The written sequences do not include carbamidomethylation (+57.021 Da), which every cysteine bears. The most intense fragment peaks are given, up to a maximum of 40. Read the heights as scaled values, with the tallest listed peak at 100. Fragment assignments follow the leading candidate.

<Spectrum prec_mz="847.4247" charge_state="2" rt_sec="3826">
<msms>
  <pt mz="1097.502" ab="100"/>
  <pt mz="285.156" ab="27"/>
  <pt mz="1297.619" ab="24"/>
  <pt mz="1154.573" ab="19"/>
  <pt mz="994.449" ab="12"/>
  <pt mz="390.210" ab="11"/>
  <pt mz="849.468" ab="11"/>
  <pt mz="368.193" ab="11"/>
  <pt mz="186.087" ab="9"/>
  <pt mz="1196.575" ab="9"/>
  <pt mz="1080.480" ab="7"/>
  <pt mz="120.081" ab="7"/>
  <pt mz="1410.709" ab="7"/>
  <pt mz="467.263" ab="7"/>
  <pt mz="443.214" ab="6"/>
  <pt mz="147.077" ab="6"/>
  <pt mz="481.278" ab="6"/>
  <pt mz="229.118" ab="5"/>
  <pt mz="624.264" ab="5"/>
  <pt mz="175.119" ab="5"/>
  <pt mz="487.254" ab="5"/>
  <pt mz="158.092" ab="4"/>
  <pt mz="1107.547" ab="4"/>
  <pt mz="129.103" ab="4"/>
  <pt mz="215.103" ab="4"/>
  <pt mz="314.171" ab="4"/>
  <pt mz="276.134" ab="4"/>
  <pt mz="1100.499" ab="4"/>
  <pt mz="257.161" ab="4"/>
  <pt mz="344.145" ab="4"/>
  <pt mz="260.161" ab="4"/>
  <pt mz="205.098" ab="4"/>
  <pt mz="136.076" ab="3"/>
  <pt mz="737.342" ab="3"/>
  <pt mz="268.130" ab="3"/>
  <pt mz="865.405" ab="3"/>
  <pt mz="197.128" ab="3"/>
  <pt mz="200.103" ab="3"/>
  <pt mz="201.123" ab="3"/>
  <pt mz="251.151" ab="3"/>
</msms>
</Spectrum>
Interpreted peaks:
mz,ion
147.077,y1
260.161,y2
251.151,b2
624.264,b5
737.342,b6
865.405,b7
994.449,b8
Leading candidate: LHDEEIQELQAQIQ (prob. 90%)
Mods: none
Theoretical neutral mass: 1692.8319 Da
Mass error: +1.8 ppm
Share of listed intensity explained: 10%
Cleavages seen: 7 of 13
Measured neutral mass: 1692.835 Da

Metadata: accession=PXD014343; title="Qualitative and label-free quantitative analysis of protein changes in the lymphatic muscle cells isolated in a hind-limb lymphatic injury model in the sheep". Sample from Ovis aries. The proteins were cleaved with trypsin. MS instrument: Q Exactive.